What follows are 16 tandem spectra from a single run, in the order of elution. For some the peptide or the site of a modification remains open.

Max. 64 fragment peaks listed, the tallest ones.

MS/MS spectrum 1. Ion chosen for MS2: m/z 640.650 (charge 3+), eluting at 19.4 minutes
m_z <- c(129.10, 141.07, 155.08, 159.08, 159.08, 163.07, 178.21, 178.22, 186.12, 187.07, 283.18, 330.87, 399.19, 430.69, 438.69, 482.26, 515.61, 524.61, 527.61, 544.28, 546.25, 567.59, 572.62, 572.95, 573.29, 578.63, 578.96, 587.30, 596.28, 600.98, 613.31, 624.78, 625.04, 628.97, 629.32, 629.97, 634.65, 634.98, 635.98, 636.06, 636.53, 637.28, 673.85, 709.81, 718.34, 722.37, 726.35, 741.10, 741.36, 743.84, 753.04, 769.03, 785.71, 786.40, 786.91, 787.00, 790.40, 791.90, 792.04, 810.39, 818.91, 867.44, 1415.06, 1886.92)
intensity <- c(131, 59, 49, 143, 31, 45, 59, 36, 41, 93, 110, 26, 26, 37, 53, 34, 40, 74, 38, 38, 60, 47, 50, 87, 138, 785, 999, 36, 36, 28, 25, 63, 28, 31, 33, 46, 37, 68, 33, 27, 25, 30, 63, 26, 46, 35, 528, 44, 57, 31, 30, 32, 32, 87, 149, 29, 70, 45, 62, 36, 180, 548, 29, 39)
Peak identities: no assignments
Best match: unknown

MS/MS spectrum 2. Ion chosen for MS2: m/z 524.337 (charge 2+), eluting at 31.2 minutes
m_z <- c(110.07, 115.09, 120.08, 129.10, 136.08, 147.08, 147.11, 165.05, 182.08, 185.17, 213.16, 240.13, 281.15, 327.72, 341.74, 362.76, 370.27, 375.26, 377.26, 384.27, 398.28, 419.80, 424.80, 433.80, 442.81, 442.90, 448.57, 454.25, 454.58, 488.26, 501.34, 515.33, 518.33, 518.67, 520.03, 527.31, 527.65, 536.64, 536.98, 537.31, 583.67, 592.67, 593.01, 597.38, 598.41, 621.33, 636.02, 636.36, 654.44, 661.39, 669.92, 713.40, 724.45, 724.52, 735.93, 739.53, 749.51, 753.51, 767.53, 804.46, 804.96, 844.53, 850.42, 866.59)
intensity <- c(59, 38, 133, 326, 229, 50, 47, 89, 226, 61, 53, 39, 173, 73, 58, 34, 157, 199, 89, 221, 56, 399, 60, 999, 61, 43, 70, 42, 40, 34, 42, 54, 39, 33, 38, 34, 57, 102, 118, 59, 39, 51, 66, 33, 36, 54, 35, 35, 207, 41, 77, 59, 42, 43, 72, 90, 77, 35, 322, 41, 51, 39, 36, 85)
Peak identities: 182.08 is y1 | 281.15 is y2 | 654.44 is b6 | 327.72 is b6++ | 767.53 is b7 | 384.27 is b7++ | 866.59 is b8 | 433.80 is b8++ | 749.51 is b7-H2O | 375.26 is b7-H2O++ | 424.80 is b8-H2O++ | 115.09 is a2 | 739.53 is a7 | 515.33 is precursor-H2O++ | 185.17 is IV-CO internal | 213.16 is IV internal | 136.08 is immonium Y
Best match: AAKRVKIVY (0.70)

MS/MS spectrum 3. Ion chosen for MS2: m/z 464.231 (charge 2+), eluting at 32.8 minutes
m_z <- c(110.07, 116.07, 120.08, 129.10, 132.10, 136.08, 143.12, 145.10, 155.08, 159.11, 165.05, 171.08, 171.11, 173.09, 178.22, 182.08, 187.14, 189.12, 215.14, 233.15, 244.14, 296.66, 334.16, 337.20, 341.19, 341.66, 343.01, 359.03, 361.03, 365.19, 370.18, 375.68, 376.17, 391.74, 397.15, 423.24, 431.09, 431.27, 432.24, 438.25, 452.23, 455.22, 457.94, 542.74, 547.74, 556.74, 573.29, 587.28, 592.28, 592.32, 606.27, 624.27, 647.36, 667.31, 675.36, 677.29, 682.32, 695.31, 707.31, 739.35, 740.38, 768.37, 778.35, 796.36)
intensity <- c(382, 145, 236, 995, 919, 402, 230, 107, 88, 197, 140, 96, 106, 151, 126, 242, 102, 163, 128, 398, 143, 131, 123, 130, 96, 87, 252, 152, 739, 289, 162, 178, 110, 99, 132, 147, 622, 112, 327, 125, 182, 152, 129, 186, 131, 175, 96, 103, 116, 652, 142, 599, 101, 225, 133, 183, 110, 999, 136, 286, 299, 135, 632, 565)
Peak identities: 132.10 is y1 | 233.15 is y2 | 365.19 is b4 | 452.23 is b5 | 624.27 is b7 | 695.31 is b8 | 796.36 is b9 | 215.14 is y2-H2O | 682.32 is y7-H2O | 341.66 is y7-H2O++ | 606.27 is b7-H2O | 677.29 is b8-H2O | 778.35 is b9-H2O | 337.20 is a4 | 667.31 is a8 | 768.37 is a9 | 455.22 is precursor-H2O++ | 397.15 is HSGD internal | 110.07 is immonium H
Best match: AGVHSGDATL (0.95)
Order not fixed by the main ion series: A1-H4, G6-D7

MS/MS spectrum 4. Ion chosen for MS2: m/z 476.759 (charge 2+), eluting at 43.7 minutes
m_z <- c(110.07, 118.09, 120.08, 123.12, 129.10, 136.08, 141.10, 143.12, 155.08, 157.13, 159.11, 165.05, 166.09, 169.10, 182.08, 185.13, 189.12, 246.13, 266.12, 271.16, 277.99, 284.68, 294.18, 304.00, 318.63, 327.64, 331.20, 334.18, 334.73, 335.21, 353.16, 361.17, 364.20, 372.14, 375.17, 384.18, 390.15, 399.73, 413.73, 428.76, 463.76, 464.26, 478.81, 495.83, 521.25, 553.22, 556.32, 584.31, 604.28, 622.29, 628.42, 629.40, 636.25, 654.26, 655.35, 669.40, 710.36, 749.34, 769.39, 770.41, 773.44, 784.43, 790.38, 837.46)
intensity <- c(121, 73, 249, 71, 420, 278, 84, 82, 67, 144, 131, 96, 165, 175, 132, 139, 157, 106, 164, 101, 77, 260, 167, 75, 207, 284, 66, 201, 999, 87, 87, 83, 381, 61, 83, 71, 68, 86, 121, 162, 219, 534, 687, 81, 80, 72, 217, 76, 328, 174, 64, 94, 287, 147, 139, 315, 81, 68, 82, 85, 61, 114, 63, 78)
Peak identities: no assignments
Best match: no reliable match

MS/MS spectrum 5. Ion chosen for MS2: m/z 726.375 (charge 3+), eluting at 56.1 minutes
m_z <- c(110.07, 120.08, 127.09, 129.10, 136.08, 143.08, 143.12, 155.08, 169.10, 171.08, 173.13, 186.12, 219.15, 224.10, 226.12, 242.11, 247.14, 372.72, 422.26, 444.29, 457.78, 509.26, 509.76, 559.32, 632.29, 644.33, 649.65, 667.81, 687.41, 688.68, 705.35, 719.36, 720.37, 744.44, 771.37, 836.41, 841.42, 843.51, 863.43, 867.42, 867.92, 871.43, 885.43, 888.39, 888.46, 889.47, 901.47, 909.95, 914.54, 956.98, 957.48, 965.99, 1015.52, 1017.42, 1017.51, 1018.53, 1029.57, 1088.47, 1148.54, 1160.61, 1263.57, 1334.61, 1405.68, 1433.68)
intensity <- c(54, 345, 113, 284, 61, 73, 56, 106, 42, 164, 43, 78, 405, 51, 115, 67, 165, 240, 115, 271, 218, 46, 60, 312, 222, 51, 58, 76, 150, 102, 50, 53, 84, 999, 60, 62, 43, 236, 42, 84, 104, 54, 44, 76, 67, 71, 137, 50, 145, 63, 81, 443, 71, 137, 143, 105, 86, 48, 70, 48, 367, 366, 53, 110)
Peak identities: no assignments
Best match: no confident match

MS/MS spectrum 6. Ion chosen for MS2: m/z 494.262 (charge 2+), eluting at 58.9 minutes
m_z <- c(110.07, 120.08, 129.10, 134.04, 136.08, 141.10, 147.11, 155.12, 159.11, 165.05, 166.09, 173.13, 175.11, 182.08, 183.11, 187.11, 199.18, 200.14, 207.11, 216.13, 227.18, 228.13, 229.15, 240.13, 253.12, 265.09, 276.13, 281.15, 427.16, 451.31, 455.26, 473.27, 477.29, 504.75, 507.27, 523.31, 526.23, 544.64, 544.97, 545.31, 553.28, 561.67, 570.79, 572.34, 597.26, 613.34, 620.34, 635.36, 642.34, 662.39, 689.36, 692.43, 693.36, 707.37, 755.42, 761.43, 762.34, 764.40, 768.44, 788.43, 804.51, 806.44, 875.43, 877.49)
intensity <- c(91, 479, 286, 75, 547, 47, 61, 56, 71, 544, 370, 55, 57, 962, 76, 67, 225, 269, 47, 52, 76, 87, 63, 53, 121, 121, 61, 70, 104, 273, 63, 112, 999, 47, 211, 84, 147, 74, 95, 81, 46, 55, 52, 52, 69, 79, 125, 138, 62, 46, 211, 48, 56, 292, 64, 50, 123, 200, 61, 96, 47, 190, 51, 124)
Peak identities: 182.08 is y1 | 281.15 is y2 | 473.27 is b5 | 620.34 is b6 | 707.37 is b7 | 806.44 is b8 | 455.26 is b5-H2O | 228.13 is b5-H2O++ | 689.36 is b7-H2O | 788.43 is b8-H2O | 120.08 is immonium F | 136.08 is immonium Y
Best match: GSSKIFSVY (0.90)
Order not fixed by the main ion series: G1-I5

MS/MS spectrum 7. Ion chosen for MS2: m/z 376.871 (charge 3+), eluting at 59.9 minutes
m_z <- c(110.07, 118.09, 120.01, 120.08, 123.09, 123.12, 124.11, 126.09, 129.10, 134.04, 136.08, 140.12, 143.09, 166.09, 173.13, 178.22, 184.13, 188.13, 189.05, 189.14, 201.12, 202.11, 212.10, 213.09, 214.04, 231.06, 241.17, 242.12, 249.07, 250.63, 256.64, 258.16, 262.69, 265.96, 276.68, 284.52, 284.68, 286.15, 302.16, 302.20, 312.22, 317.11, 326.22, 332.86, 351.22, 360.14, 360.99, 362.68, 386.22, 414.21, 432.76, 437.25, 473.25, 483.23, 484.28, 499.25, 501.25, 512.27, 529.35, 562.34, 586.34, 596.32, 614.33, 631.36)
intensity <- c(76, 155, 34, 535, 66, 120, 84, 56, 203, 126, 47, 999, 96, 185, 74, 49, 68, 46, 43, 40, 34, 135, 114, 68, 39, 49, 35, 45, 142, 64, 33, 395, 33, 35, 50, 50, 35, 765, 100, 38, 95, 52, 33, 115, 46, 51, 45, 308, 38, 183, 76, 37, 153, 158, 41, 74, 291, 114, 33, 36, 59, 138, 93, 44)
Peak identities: no assignments
Best match: none found

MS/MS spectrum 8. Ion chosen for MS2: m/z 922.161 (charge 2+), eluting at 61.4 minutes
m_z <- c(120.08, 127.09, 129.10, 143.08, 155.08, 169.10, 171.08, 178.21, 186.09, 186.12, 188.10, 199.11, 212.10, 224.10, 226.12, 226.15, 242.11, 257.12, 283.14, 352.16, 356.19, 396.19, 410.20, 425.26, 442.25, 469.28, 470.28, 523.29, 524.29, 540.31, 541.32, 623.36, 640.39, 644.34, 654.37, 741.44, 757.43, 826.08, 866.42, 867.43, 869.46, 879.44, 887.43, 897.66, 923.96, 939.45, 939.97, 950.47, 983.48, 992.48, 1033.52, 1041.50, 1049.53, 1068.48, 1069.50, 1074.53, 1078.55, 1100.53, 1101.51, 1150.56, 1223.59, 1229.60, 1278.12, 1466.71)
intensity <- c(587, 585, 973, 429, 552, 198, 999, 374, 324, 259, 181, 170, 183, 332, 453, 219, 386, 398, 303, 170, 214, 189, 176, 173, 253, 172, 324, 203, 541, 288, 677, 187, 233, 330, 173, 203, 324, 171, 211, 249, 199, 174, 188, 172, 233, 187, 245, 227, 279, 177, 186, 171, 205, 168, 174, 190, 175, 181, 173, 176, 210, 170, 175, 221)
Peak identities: no assignments
Best match: no peptide assigned

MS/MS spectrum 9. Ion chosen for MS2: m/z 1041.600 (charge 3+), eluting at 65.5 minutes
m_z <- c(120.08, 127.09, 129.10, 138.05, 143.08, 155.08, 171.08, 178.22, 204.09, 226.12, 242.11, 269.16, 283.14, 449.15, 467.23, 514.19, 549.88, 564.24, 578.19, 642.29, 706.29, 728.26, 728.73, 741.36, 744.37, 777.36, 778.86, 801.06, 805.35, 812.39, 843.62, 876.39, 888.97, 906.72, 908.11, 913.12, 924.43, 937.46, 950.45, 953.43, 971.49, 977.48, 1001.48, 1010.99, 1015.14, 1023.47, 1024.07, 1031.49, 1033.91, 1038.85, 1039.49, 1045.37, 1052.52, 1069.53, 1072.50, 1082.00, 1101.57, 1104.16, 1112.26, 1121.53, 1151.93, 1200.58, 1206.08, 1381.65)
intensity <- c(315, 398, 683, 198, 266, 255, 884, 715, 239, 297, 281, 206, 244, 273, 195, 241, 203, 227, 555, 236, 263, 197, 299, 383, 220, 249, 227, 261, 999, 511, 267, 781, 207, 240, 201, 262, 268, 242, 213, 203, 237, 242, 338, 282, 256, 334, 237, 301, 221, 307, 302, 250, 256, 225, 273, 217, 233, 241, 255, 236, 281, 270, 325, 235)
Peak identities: no assignments
Best match: unidentified

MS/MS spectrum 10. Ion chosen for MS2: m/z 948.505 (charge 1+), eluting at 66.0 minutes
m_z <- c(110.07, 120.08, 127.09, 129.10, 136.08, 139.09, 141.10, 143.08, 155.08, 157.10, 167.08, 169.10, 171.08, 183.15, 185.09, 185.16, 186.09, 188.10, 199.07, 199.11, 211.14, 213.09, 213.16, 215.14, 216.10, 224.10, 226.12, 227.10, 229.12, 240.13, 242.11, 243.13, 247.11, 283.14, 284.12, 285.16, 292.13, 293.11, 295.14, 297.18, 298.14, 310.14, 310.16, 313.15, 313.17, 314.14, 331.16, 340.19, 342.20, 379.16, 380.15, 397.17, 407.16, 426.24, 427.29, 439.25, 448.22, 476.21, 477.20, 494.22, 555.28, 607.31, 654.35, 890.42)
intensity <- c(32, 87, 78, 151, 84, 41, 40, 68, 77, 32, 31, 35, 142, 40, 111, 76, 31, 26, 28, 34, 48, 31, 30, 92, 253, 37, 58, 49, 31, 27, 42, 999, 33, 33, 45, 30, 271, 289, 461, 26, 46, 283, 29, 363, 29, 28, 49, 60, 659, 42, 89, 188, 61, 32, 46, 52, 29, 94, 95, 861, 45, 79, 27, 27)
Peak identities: 310.14 is y2 | 397.17 is y3 | 494.22 is y4 | 607.31 is y5 | 243.13 is b2 | 342.20 is b3 | 292.13 is y2-H2O | 379.16 is y3-H2O | 476.21 is y4-H2O | 477.20 is y4-NH3 | 215.14 is a2 | 157.10 is PS-CO internal | 167.08 is PS-H2O internal | 183.15 is IP-CO internal | 185.09 is PS internal | 185.16 is VI-CO internal | 188.10 is SQ-CO internal | 211.14 is IP internal | 213.16 is VI internal | 216.10 is SQ internal | 229.12 is EV internal | 295.14 is PSQ-H2O internal | 313.15 is PSQ internal | 426.24 is IPSQ internal | 439.25 is EVIP internal | 136.08 is immonium Y
Best match: LEVIPSQY (0.95)
Order not fixed by the main ion series: L1-E2, Q7-Y8

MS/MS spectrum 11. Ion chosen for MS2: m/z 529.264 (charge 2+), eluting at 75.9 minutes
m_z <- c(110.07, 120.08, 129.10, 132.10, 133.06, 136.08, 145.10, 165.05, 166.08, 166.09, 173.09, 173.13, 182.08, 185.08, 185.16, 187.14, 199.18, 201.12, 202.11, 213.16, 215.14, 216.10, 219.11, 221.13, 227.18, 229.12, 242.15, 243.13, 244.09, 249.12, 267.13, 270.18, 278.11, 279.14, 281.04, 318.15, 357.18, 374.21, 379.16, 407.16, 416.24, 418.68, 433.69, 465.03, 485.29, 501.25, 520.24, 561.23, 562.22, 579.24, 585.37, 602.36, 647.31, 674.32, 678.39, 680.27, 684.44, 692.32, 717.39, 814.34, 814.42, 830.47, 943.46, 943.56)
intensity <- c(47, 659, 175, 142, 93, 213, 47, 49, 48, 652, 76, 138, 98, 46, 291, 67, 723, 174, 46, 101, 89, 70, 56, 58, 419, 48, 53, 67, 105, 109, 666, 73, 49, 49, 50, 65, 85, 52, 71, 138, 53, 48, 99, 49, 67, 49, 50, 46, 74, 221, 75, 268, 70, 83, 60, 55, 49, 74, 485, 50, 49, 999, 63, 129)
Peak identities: 166.09 is y1 | 267.13 is y2 | 173.09 is b2 | 579.24 is b5 | 692.32 is b6 | 249.12 is y2-H2O | 318.15 is b3-H2O | 561.23 is b5-H2O | 562.22 is b5-NH3 | 674.32 is b6-H2O | 145.10 is a2 | 357.18 is NEI internal | 379.16 is TYN internal | 407.16 is YNE internal | 520.24 is YNEI internal | 120.08 is immonium F | 136.08 is immonium Y
Best match: ATYNEIVTF (0.95)
Order not fixed by the main ion series: A1-T2, Y3-E5
Probably mixed in: LLLDSNIRL, charge 2, m/z 528.82; its peaks: 132.10 is y1 | 227.18 is b2 | 602.36 is y5 | 717.39 is y6 | 830.47 is y7 | 943.56 is y8

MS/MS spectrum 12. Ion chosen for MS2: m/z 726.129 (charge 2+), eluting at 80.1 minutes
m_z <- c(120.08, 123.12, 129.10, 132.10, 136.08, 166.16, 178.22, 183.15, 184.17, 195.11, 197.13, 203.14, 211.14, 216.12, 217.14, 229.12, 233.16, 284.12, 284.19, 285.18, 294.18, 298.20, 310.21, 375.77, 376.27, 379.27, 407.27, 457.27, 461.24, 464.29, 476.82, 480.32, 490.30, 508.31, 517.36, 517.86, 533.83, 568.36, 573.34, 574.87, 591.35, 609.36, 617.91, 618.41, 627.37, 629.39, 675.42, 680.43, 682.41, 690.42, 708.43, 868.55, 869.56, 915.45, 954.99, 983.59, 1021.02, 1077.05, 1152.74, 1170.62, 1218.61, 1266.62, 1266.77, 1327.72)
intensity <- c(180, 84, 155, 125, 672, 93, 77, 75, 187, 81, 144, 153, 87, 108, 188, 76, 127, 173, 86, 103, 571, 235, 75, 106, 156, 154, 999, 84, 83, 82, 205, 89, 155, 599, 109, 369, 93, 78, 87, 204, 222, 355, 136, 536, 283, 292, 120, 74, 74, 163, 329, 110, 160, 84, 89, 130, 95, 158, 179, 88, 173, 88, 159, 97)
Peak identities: no assignments
Best match: none found

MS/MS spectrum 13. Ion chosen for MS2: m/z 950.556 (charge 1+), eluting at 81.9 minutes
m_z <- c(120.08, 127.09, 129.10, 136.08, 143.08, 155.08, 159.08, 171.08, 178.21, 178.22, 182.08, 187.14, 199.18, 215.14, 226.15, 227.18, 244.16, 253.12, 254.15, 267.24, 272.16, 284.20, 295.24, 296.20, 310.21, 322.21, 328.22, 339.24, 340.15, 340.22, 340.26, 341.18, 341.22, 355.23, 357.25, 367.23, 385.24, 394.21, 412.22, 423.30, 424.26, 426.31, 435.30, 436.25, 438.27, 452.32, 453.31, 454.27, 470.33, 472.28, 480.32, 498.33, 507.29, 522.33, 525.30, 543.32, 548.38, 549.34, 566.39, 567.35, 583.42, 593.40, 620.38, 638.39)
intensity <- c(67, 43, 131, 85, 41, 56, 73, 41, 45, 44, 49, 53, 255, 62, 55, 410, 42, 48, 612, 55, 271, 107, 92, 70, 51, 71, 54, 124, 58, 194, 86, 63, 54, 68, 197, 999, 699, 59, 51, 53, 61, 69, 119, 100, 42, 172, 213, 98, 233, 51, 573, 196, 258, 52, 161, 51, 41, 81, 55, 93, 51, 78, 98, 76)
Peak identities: 182.08 is y1 | 253.12 is y2 | 340.15 is y3 | 227.18 is b2 | 284.20 is b3 | 385.24 is b4 | 498.33 is b5 | 367.23 is b4-H2O | 480.32 is b5-H2O | 593.40 is b6-H2O | 199.18 is a2 | 357.25 is a4 | 470.33 is a5 | 159.08 is GT internal | 187.14 is TI-CO internal | 215.14 is TI internal | 254.15 is LGT-H2O internal | 272.16 is LGT internal | 310.21 is TII-H2O internal | 328.22 is TII internal | 136.08 is immonium Y
Best match: LLGTIISAY (0.80); or LLTGLISFS (0.10); or LGITLLSAY (0.05)
Different peptides fit this precursor.

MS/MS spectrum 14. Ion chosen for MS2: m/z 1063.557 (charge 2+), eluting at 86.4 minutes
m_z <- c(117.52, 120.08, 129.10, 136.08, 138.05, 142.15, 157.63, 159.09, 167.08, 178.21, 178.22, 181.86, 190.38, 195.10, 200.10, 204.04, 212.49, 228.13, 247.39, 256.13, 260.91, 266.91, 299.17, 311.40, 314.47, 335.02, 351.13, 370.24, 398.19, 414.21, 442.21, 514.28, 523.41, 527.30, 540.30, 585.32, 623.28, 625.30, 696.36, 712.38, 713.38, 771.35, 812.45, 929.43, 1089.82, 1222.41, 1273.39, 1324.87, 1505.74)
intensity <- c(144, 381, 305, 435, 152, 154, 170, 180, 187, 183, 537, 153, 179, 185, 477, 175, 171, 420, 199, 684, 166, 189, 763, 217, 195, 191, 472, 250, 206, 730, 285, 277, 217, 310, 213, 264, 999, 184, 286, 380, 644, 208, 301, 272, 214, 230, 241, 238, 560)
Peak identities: no assignments
Best match: no peptide assigned

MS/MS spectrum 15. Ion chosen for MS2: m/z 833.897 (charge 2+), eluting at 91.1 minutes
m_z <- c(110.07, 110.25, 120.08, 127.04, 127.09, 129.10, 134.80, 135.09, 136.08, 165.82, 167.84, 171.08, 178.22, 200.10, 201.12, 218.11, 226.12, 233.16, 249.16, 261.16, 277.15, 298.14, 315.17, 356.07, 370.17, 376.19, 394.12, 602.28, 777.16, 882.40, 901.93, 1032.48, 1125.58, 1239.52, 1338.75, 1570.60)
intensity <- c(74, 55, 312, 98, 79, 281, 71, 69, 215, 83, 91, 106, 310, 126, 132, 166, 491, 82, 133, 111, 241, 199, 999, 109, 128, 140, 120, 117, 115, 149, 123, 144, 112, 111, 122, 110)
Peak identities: 218.11 is y2 | 315.17 is y3 | 261.16 is b2 | 200.10 is y2-H2O | 298.14 is y3-NH3 | 233.16 is a2 | 394.12 is YDD internal | 120.08 is immonium F | 136.08 is immonium Y
Best match: FLYDDLDLEDIPQA (0.90)
Order not fixed by the main ion series: F1-L2, Y3-I11, Q13-A14

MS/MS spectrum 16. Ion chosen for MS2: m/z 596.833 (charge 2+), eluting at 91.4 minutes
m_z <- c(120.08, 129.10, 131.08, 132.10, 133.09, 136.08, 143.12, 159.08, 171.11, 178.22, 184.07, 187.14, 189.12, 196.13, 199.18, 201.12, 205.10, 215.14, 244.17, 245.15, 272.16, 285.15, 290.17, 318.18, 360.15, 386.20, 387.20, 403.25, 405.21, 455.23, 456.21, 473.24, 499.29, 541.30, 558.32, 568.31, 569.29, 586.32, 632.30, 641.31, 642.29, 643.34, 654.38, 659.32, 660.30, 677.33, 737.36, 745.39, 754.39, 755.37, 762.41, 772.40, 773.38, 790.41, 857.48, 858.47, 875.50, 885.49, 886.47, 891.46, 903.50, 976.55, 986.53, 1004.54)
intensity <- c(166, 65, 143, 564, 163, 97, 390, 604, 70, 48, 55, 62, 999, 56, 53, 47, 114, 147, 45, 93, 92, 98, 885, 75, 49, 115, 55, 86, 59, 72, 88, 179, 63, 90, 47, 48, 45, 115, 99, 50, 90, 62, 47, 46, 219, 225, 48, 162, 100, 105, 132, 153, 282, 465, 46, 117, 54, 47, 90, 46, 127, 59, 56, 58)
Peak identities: 132.10 is y1 | 189.12 is y2 | 290.17 is y3 | 403.25 is y4 | 205.10 is b2 | 318.18 is b3 | 405.21 is b4 | 677.33 is b7 | 790.41 is b8 | 903.50 is b9 | 1004.54 is b10 | 171.11 is y2-H2O | 272.16 is y3-H2O | 857.48 is y9-H2O | 387.20 is b4-H2O | 659.32 is b7-H2O | 660.30 is b7-NH3 | 772.40 is b8-H2O | 773.38 is b8-NH3 | 885.49 is b9-H2O | 886.47 is b9-NH3 | 986.53 is b10-H2O | 762.41 is a8 | 875.50 is a9 | 976.55 is a10 | 131.08 is TG-CO internal | 159.08 is TG internal | 187.14 is IT-CO internal | 201.12 is IS internal | 215.14 is IT internal | 285.15 is GNL internal | 360.15 is STGN internal | 386.20 is TGNL internal | 120.08 is immonium F
Best match: FGISTGNLITGL (0.99)
Order not fixed by the main ion series: F1-G2, T5-N7

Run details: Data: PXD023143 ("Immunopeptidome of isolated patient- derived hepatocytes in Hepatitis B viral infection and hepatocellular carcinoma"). Sample from Homo sapiens. These are peptides measured without any protease digest. Recorded with HCD fragmentation (instrument: Orbitrap Fusion Lumos).